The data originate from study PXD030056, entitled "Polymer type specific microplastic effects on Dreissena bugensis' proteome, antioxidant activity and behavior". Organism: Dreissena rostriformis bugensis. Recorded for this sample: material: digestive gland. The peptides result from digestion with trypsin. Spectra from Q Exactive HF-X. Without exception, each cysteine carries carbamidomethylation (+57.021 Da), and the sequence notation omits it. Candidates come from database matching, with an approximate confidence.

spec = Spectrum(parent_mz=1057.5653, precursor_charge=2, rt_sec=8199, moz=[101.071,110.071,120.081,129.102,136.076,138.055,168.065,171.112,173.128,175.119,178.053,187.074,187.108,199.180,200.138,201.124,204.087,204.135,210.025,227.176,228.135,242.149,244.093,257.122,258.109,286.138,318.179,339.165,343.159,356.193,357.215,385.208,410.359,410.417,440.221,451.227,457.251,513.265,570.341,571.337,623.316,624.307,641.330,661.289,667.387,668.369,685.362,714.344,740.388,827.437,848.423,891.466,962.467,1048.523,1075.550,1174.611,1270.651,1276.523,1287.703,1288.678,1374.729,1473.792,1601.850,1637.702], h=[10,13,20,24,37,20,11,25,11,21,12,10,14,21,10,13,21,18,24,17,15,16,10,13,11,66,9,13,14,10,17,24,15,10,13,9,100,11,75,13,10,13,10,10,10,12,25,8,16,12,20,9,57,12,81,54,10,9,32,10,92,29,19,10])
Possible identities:
- GIDVQQVSLVINYDLPANR - 99%
Monoisotopic mass: 2113.1168 Da
Error: -0.3 ppm
Matched intensity: 68%
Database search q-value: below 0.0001
Observed mass: 2113.116 Da
Assignments: y1 at 175.119 | y4 at 457.251 | y5 at 570.341 | y6 at 685.362 | y7 at 848.423 | y8 at 962.467 | y9 at 1075.550 | y10 at 1174.611 | y11 at 1287.703 | y12 at 1374.729 | y13 at 1473.792 | y14 at 1601.850 | b2 at 171.112 | b3 at 286.138 | b4 at 385.208 | b5 at 513.265 | b6 at 641.330 | b7 at 740.388 | y4-NH3 at 440.221 | b6-H2O at 623.316 | a4 at 357.215 | SL-CO internal at 173.128 | VS internal at 187.108 | VQ-CO internal at 200.138 | SL internal at 201.124 | VQ internal at 228.135 | QQ internal at 257.122 | DVQ internal at 343.159 | VQQ internal at 356.193 | Q immonium at 101.071 | Y immonium at 136.076